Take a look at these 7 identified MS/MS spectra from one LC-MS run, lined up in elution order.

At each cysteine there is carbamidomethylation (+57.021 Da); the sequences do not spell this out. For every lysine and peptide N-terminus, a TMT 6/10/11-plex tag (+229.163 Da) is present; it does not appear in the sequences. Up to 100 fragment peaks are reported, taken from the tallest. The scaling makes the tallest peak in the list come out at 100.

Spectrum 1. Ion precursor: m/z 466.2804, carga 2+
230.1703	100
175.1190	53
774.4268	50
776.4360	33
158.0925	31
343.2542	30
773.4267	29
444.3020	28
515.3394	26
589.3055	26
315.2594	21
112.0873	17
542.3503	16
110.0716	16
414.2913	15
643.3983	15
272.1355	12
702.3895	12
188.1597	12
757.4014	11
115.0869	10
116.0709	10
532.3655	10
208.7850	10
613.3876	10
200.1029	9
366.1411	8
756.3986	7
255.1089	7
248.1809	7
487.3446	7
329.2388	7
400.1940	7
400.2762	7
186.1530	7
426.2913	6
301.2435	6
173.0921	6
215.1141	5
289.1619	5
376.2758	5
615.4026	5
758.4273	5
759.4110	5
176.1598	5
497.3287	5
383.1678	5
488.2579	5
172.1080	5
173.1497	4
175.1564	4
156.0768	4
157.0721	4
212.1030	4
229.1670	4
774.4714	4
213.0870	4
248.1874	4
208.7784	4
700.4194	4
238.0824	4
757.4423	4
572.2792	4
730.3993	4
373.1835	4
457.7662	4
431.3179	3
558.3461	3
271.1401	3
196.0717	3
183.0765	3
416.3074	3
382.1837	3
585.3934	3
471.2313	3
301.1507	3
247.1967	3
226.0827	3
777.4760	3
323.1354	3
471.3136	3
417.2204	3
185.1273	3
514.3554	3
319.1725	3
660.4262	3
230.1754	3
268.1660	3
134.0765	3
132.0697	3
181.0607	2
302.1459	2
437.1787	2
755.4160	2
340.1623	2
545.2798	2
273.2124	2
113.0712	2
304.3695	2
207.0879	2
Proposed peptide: IAQASGR
Certainty: secure, 98%
Fragment annotation:
175.1190  y1
319.1725  y3
589.3055  y6
343.2542  b1
414.2913  b2
542.3503  b3
613.3876  b4
700.4194  b5
757.4423  b6
158.0925  y1-NH3
215.1141  y2-NH3
302.1459  y3-NH3
373.1835  y4-NH3
572.2792  y6-NH3
315.2594  a1
514.3554  a3
585.3934  a4
457.7662  precursor-NH3²⁺
271.1401  AQA internal
112.0873  imm(R-NH3)
230.1703  cleaved tag

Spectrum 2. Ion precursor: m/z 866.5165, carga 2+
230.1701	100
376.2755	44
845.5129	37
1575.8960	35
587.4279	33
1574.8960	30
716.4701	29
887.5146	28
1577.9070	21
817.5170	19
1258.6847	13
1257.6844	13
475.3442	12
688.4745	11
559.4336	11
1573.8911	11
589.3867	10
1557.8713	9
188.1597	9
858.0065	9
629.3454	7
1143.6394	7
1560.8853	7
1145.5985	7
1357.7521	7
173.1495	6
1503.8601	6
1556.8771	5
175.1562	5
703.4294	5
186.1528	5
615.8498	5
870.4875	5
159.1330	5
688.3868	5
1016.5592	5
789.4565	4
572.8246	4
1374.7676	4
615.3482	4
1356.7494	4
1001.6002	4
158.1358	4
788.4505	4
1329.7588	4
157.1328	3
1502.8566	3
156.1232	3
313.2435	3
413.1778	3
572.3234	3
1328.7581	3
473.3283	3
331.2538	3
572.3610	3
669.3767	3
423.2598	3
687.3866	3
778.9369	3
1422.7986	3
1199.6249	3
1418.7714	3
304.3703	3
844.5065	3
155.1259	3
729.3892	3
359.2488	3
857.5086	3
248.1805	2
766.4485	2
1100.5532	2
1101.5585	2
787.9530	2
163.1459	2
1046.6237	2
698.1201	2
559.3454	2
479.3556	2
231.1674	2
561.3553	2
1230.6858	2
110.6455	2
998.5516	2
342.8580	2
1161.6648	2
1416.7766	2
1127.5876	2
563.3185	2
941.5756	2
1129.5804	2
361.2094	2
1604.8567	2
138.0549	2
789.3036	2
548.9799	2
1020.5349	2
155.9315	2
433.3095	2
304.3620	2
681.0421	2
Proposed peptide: KEEPSNNVK
Certainty: secure, 99%
Fragment annotation:
376.2755  y1
475.3442  y2
589.3867  y3
703.4294  y4
887.5146  y6
1016.5592  y7
1145.5985  y8
587.4279  b1
716.4701  b2
845.5129  b3
1143.6394  b6
572.3234  b6²⁺
1257.6844  b7
629.3454  b7²⁺
1356.7494  b8
359.2488  y1-NH3
572.3610  y3-NH3
870.4875  y6-NH3
998.5516  y7-H2O
1127.5876  y8-H2O
563.3185  b6-H2O²⁺
559.4336  a1
688.4745  a2
817.5170  a3
1328.7581  a8
857.5086  precursor-H2O²⁺
858.0065  precursor-NH3²⁺
413.1778  PSNN internal
230.1701  cleaved tag
572.8246  b6²⁺ 13C
1258.6847  b7 13C
1329.7588  a8 13C
1357.7521  b8 13C

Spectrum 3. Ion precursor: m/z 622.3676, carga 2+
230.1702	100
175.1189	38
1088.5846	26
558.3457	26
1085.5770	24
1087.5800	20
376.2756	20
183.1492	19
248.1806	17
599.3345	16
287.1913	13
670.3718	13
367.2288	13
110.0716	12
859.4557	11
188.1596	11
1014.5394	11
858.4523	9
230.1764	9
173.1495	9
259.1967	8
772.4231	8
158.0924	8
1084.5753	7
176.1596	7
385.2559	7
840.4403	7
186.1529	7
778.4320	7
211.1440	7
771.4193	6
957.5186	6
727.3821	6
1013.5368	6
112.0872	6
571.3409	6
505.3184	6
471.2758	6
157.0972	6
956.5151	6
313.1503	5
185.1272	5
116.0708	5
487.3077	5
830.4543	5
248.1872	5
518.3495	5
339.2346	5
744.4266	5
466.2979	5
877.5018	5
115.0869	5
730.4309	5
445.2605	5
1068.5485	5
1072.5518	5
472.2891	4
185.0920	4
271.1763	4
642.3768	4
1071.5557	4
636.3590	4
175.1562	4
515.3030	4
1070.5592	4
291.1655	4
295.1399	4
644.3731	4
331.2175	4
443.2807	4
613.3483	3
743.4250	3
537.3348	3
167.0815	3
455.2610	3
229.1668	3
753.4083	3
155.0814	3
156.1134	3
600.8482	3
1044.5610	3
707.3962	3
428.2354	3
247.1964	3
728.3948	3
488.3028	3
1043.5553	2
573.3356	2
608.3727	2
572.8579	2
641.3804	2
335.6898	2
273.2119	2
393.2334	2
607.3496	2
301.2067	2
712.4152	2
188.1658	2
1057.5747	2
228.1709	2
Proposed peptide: HVAAMEK
Certainty: probable, 90%
Fragment annotation:
376.2756  y1
505.3184  y2
636.3590  y3
707.3962  y4
778.4320  y5
877.5018  y6
367.2288  b1
466.2979  b2
537.3348  b3
608.3727  b4
487.3077  y2-H2O
339.2346  a1
110.0716  imm(H)
230.1702  cleaved tag

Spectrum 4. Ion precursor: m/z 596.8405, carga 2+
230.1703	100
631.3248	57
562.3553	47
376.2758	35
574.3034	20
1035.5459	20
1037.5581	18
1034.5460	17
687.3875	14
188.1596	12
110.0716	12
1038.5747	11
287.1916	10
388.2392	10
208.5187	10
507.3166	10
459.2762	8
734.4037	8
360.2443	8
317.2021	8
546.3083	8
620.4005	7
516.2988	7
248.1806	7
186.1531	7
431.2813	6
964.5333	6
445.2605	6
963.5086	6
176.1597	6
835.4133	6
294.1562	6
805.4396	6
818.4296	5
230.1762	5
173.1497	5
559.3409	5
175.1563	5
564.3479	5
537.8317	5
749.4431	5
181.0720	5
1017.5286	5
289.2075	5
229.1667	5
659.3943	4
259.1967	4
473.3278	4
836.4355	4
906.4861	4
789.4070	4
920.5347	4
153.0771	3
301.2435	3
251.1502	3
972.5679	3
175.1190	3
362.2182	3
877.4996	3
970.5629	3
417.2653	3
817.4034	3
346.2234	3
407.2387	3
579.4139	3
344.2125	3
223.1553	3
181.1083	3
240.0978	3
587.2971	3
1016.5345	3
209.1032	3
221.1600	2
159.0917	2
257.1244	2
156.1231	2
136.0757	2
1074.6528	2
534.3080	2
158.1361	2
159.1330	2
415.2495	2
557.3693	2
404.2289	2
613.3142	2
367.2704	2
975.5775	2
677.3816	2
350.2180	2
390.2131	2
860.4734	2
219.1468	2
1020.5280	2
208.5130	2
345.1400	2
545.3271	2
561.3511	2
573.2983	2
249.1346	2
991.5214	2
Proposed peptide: GTAGDWK
Certainty: secure, 99%
Fragment annotation:
376.2758  y1
562.3553  y2
677.3816  y3
734.4037  y4
805.4396  y5
906.4861  y6
287.1916  b1
388.2392  b2
459.2762  b3
516.2988  b4
631.3248  b5
817.4034  b6
545.3271  y2-NH3
613.3142  b5-H2O
259.1967  a1
360.2443  a2
431.2813  a3
789.4070  a6
345.1400  TAGD internal
159.0917  imm(W)
230.1703  cleaved tag

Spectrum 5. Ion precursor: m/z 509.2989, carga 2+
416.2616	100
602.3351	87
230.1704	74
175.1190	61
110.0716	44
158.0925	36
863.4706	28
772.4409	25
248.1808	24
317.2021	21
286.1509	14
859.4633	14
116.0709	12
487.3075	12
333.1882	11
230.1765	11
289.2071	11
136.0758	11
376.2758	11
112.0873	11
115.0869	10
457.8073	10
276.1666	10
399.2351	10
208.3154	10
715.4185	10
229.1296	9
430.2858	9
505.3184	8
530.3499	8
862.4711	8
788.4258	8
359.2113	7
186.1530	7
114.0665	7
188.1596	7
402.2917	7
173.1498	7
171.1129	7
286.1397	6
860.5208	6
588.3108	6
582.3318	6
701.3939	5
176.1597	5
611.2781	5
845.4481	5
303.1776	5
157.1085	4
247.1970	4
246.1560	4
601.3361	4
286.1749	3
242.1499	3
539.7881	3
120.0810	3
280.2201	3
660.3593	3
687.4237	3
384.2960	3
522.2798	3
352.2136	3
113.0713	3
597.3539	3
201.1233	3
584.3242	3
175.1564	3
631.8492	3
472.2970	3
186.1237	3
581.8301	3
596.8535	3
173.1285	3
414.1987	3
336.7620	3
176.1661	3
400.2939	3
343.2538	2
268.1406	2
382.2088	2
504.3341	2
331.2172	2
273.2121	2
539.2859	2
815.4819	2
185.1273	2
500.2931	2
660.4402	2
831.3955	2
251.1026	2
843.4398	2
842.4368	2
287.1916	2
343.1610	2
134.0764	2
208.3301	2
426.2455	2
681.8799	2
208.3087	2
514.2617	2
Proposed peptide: SIGDLGAR
Certainty: secure, 99%
Fragment annotation:
175.1190  y1
246.1560  y2
303.1776  y3
416.2616  y4
588.3108  y6
701.3939  y7
317.2021  b1
430.2858  b2
487.3075  b3
602.3351  b4
715.4185  b5
772.4409  b6
157.1085  y1-H2O
158.0925  y1-NH3
229.1296  y2-NH3
286.1509  y3-NH3
399.2351  y4-NH3
514.2617  y5-NH3
584.3242  b4-H2O
289.2071  a1
402.2917  a2
687.4237  a5
500.2931  precursor-H2O²⁺
171.1129  IG internal
242.1499  LGA internal
286.1397  IGD internal
343.1610  GDLG internal
112.0873  imm(R-NH3)
230.1704  cleaved tag

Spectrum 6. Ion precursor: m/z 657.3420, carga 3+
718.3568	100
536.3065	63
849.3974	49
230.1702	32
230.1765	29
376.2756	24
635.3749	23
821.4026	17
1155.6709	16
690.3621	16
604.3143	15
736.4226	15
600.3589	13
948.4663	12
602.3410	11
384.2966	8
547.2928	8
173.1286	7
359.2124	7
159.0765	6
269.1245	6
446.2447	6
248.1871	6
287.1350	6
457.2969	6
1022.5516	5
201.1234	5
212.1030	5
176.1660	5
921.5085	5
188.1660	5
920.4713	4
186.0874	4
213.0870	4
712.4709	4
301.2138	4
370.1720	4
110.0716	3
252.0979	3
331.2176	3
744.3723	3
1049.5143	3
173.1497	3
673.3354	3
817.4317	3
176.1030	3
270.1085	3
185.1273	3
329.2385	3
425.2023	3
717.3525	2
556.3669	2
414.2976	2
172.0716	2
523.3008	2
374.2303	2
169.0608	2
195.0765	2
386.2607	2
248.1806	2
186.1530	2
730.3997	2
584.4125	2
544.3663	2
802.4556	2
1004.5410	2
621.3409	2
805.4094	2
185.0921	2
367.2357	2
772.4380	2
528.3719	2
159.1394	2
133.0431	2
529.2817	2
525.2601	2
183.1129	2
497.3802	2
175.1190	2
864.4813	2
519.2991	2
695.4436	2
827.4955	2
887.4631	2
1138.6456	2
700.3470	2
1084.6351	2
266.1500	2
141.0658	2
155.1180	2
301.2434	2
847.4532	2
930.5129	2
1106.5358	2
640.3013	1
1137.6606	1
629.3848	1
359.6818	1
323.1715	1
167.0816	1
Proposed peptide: ESTGNMVTGQTVCK
Certainty: secure, 99%
Fragment annotation:
376.2756  y1
536.3065  y2
635.3749  y3
736.4226  y4
864.4813  y5
921.5085  y6
1022.5516  y7
359.2124  b1
446.2447  b2
547.2928  b3
604.3143  b4
718.3568  b5
849.3974  b6
948.4663  b7
1049.5143  b8
1106.5358  b9
847.4532  y5-NH3
1004.5410  y7-H2O
529.2817  b3-H2O
700.3470  b5-H2O
331.2176  a1
519.2991  a3
690.3621  a5
821.4026  a6
920.4713  a7
141.0658  TG-H2O internal
159.0765  TG internal
172.0716  GN internal
173.1286  VT-CO internal
183.1129  VT-H2O internal
186.0874  GQ internal
201.1234  VT internal
269.1245  TGQ-H2O internal
287.1350  TGQ internal
133.0431  imm(C(cam))
230.1702  cleaved tag

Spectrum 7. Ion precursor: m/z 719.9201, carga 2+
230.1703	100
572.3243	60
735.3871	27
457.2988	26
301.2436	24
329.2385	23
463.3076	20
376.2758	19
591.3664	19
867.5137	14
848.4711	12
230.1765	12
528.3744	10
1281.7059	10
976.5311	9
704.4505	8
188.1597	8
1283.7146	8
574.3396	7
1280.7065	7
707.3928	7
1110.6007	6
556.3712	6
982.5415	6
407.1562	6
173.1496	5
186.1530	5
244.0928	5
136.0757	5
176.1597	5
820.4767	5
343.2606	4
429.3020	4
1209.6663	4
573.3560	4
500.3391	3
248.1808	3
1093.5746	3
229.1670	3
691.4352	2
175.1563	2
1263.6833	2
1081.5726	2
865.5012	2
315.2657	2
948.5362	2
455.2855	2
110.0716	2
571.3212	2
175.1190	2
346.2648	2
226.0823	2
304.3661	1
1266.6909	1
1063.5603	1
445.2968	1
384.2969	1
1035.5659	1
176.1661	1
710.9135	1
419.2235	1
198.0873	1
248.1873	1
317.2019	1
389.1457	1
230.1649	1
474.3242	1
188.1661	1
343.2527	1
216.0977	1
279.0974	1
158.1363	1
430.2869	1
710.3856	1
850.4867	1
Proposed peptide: VQDYIQSK
Certainty: secure, 99%
Fragment annotation:
376.2758  y1
463.3076  y2
591.3664  y3
704.4505  y4
867.5137  y5
982.5415  y6
1110.6007  y7
329.2385  b1
457.2988  b2
572.3243  b3
735.3871  b4
848.4711  b5
976.5311  b6
1063.5603  b7
445.2968  y2-H2O
573.3560  y3-H2O
574.3396  y3-NH3
850.4867  y5-NH3
1093.5746  y7-NH3
301.2436  a1
429.3020  a2
707.3928  a4
820.4767  a5
948.5362  a6
1035.5659  a7
710.9135  precursor-H2O²⁺
198.0873  QS-H2O internal
216.0977  QS internal
244.0928  QD internal
279.0974  DY internal
407.1562  QDY internal
136.0757  imm(Y)
230.1703  cleaved tag

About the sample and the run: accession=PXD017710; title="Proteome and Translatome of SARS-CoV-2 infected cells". Sample: Homo sapiens. Conditions of this sample: run type: fraction series; material: cells; fraction: 4. The protease used was trypsin. Instrument and fragmentation method: Q Exactive HF, HCD.